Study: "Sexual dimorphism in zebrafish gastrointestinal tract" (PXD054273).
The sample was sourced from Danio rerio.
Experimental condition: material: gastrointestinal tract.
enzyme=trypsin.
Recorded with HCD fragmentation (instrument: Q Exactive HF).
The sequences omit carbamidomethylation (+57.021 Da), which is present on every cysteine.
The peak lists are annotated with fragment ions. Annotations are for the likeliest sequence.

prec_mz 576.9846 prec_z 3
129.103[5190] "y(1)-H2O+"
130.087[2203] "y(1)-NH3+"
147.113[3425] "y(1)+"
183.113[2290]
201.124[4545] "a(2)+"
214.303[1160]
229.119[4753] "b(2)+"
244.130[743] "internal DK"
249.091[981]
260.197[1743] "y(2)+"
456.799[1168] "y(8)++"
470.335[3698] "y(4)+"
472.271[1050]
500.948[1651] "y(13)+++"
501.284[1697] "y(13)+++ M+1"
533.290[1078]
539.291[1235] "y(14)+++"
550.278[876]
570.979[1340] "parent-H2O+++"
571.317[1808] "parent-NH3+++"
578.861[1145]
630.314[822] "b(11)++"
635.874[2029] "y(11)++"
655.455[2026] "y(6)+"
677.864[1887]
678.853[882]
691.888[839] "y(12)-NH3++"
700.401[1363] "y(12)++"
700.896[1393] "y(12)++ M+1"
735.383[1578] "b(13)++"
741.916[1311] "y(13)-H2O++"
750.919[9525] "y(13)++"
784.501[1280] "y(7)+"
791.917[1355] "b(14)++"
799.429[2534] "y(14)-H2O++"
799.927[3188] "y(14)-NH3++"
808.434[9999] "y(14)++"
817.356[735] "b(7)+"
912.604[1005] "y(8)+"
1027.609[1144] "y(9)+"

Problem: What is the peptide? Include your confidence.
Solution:
1. LDTEDKDKEGKPLLK 0.99